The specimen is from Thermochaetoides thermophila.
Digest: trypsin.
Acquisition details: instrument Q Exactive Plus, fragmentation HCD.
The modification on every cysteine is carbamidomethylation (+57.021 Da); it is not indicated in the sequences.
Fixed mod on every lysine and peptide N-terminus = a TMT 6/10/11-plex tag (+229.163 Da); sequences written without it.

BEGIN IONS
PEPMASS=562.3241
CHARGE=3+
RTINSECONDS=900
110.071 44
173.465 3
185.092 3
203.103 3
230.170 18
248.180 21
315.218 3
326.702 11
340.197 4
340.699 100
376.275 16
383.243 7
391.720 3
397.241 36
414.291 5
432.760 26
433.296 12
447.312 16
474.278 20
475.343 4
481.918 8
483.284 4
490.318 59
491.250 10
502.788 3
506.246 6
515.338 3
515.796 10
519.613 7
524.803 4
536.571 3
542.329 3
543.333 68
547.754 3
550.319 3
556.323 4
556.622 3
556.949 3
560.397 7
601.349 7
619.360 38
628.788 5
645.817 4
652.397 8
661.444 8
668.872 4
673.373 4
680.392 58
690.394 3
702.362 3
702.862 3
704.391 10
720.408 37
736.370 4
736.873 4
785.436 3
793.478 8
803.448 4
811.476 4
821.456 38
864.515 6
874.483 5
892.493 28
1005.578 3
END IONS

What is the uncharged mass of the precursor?
1683.950 Da, from (m/z − 1.00728) × 3.

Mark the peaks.
340.699: b4(2+), 543.333: b3, 490.318: y3, 680.392: b4, 110.071: imm H, 821.456: y6, 619.360: y4, 720.408: y5, 397.241: b5(2+), 892.493: y7, 432.760: b6(2+), 474.278: b7-18(2+), 230.170: cleaved tag, 376.275: y1, 433.296: y2, 652.397: a4, 793.478: b5, 601.349: y4-18, 864.515: b6, 874.483: y7-18, 414.291: b2, 556.323: parent-18(3+), 483.284: b7(2+), 803.448: y6-18, 524.803: b8-18(2+), 515.338: a3, 203.103: internal TT, 185.092: internal TT-18, 1005.578: y8

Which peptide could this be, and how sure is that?
LAEHLATTEGGK (99%)

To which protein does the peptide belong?
DUF1749-domain-containing protein (CTHT_0024570, G0S5F0, Chaetomium thermophilum), residues 76 to 87.

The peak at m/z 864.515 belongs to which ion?
The peak at m/z 864.515 is assigned to b6, which represents the first 6 residues (LAEHLA), charge 1+.

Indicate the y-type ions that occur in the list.
y1, y2, y3, y4, y5, y6, y7 and y8.